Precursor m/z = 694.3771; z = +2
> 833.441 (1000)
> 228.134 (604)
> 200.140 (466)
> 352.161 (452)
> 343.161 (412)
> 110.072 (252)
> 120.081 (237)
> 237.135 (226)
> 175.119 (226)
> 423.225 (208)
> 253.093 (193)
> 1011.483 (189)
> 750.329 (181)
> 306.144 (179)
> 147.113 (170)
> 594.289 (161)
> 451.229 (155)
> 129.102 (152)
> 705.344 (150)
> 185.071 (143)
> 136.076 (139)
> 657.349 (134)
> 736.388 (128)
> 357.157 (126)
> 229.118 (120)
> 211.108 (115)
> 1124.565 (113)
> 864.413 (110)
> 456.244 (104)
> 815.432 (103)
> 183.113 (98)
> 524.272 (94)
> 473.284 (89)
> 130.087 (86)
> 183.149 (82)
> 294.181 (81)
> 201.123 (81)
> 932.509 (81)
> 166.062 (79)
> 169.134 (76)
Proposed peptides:
* NLDLVPPVETYK (prob. 0.99)
PTMs: none | Monoisotopic mass: 1386.7395 Da | Observed mass: 1386.740 Da
Fragment ions: 147.11 y1 +K, 736.39 y6, 833.44 y7 +P, 932.51 y8 +V, 228.13 b2 +NL, 343.16 b3 +D, 456.24 b4 +L, 129.10 y1-H2O, 130.09 y1-NH3, 815.43 y7-H2O, 211.11 b2-NH3, 200.14 a2, 201.12 LD-CO internal, 229.12 LD internal, 294.18 VPP internal, 423.23 PPVE internal, 524.27 PPVET internal, 136.08 imm. Y

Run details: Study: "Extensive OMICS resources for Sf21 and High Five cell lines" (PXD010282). The study covers Spodoptera frugiperda and Trichoplusia ni. Sample details: strain: Sf21; material: cells; extract: tryptic peptides, high pH reversed-phase prefractionated; method: MaxQuant Andromeda peak list, HCD FTMS. Protein cleavage by trypsin. Where isotope peaks gave a fragment's charge, it was converted to its singly charged m/z.